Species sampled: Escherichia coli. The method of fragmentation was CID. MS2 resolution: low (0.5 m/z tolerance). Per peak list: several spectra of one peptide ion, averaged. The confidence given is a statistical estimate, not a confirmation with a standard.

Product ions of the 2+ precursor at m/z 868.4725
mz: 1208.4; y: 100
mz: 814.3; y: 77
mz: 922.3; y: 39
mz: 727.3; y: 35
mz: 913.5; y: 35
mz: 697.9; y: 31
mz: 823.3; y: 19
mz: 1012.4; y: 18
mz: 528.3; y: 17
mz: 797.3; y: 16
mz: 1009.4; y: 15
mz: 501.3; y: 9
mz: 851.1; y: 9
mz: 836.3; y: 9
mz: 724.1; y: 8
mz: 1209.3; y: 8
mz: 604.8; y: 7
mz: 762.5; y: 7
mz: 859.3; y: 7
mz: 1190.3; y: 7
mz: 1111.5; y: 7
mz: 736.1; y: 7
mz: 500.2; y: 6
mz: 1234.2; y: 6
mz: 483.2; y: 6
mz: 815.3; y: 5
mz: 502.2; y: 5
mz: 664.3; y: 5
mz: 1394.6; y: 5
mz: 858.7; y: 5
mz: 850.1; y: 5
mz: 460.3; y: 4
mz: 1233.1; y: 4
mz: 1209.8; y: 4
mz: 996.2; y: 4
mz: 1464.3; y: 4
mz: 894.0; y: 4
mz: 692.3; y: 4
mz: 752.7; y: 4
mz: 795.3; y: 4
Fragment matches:
| m/z | ion |
|---|---|
| 501.3 | y5 |
| 727.3 | y7 |
| 814.3 | y8 |
| 913.5 | y9 |
| 1012.4 | y10 |
| 1111.5 | y11 |
| 1208.4 | y12 |
| 604.8 | y12^2+ |
| 1394.6 | y13 |
| 697.9 | y13^2+ |
| 762.5 | y14^2+ |
| 528.3 | b4 |
| 724.1 | b6 |
| 823.3 | b7 |
| 922.3 | b8 |
| 1009.4 | b9 |
| 483.2 | y5-H2O |
| 797.3 | y8-NH3 |
| 500.2 | a4 |
| 795.3 | a7 |
| 859.3 | precursor-H2O^2+ |
| 815.3 | y8 isotope |
| 1209.3 | y12 isotope |
Proposed peptide: VLEWPVVVSPEGTAPR, 99%
Chemical formula: C80H126N20O23
Protein: Uncharacterized HTH-type transcriptional regulator YdcI (ydcI, P77171)
Position in protein: 197-212
Protein's organism: Escherichia coli
Order taken from the database: V1-L2, P10-E11, G12-R16